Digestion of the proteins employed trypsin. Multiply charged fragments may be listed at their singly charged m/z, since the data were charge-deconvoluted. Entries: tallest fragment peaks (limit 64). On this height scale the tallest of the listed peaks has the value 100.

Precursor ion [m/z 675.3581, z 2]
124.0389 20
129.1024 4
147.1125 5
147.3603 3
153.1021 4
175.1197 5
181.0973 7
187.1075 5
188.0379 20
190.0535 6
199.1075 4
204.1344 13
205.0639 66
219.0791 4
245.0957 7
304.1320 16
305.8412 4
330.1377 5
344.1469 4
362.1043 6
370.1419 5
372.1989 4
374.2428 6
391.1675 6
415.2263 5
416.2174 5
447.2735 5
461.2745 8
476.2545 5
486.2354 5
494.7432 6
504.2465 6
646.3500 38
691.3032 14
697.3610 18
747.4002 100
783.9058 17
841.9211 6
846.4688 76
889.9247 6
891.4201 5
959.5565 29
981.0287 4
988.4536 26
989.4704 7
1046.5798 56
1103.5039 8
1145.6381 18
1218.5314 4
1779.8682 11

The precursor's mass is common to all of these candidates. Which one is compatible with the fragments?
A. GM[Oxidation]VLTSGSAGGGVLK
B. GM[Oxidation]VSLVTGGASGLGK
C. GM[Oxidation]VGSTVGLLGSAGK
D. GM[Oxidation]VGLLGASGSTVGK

Answer: B (GM[Oxidation]VSLVTGGASGLGK). b and y ions matched: 5 for A, 14 for B, 6 for C and 6 for D.

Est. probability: 99%
Annotation: 129.1024: y1-H2O, 147.1125: y1, 187.1075: y2-NH3, 204.1344: y2, 205.0639: b2, 304.1320: b3, 374.2428: y4, 391.1675: b4, 415.2263: y10-NH3++, 461.2745: y5, 476.2545: a5, 486.2354: b5-H2O, 504.2465: b5, 646.3500: y8, 747.4002: y9, 846.4688: y10, 959.5565: y11, 1046.5798: y12, 1145.6381: y13